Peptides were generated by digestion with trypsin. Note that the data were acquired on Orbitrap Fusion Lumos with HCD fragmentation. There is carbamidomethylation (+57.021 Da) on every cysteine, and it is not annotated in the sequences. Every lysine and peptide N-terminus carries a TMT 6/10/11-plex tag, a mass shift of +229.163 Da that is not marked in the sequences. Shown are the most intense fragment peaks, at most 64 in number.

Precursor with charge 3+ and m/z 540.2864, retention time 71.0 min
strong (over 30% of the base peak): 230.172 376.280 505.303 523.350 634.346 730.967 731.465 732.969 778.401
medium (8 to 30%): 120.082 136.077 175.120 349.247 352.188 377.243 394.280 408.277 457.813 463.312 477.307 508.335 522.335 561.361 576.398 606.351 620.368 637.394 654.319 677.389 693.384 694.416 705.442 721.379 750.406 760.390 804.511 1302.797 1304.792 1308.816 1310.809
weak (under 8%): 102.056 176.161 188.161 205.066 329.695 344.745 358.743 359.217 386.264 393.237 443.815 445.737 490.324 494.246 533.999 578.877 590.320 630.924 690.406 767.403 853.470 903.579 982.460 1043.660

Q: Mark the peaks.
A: y1 at 376.280, y2 at 523.350, y3 at 637.394, y4 at 694.416, b1 at 377.243, b2 at 505.303, b3 at 634.346, b4 at 721.379, b5 at 778.401, b7 at 982.460, y3-NH3 at 620.368, y4-NH3 at 677.389, b5-H2O at 760.390, a1 at 349.247, a2 at 477.307, a3 at 606.351, a4 at 693.384, a5 at 750.406, int GM[+15.9949] at 205.066, Imm-E at 102.056, Imm-F at 120.082, intact tag at 230.172

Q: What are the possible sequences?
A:
* FQESGM[+15.9949]GNFK (high)

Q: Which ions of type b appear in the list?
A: b1, b2, b3, b4, b5 and b7.